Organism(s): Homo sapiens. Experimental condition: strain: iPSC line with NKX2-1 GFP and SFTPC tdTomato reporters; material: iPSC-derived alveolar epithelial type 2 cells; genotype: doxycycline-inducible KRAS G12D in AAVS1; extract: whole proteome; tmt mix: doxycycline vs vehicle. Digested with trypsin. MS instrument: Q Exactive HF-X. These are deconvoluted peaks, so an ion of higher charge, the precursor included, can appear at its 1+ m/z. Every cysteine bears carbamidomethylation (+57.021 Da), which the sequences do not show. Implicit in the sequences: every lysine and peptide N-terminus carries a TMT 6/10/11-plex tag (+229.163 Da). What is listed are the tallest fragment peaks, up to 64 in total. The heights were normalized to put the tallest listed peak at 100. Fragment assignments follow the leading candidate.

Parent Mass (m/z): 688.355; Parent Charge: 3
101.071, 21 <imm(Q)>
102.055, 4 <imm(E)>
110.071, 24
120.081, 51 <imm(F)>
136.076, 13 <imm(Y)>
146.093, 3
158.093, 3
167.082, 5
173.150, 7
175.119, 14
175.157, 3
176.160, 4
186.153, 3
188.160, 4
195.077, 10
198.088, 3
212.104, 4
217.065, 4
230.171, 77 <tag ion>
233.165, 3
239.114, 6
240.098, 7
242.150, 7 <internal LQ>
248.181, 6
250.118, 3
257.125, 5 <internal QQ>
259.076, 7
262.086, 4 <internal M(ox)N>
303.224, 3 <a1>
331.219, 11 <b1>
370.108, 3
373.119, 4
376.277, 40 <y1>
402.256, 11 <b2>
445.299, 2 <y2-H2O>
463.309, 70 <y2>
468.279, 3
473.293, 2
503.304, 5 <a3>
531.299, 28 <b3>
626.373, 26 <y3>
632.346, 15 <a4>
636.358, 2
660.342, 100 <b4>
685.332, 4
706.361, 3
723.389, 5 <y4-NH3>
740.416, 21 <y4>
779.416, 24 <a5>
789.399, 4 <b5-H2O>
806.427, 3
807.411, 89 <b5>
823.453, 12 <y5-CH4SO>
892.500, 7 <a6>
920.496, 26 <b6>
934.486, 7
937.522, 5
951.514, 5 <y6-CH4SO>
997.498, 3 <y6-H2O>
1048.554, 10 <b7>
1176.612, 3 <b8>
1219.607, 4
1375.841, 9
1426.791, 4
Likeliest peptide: TAEEFLQQM(ox)NYSK (prob. 99%)
PTMs: oxidation on M9 | Formula: C85[13C]8H145N19[15N]2O29S | Calculated mass: 2062.0447 Da | Matched intensity: 80% | Cleavages seen: 12 of 12 | Protein match: Scinderin (SCIN, Q9Y6U3) | Taxon: Homo sapiens | Observed mass: 2062.043 Da | Residues the ladder does not order: none